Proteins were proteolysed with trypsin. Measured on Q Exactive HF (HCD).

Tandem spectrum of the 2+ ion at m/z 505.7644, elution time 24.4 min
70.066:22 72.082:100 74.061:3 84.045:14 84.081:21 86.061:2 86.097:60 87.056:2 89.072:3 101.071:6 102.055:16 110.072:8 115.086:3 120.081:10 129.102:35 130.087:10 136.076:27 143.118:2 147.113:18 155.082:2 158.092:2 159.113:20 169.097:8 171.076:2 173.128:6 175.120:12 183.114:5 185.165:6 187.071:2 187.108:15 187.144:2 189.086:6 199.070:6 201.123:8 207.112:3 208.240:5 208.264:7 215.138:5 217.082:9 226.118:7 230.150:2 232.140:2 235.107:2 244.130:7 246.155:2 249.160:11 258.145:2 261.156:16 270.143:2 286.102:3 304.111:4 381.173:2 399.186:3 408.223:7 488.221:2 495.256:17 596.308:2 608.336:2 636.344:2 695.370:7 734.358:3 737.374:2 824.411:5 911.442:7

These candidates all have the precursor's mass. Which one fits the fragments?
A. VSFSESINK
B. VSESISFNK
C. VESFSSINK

Option B, VSESISFNK. Compare the matched b and y ions: 5 for A, 9 for B and 4 for C.

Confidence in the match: secure
Assignments:
* 72.082 = immonium V
* 84.045 = immonium E-H2O
* 84.081 = immonium K-NH3
* 86.097 = immonium L/I
* 87.056 = immonium N
* 102.055 = immonium E
* 120.081 = immonium F
* 129.102 = y1-H2O
* 130.087 = y1-NH3
* 147.113 = y1
* 159.113 = a2
* 169.097 = b2-H2O
* 173.128 = int. SI-CO
* 183.114 = int. SI-H2O
* 187.108 = b2
* 189.086 = int. SE-CO
* 199.070 = int. SE-H2O
* 201.123 = int. SI
* 207.112 = int. SF-CO
* 217.082 = int. SE
* 235.107 = int. SF
* 244.130 = y2-NH3
* 261.156 = y2
* 286.102 = int. SES-H2O
* 304.111 = int. SES
* 408.223 = y3
* 495.256 = y4
* 608.336 = y5
* 695.370 = y6
* 824.411 = y7
* 911.442 = y8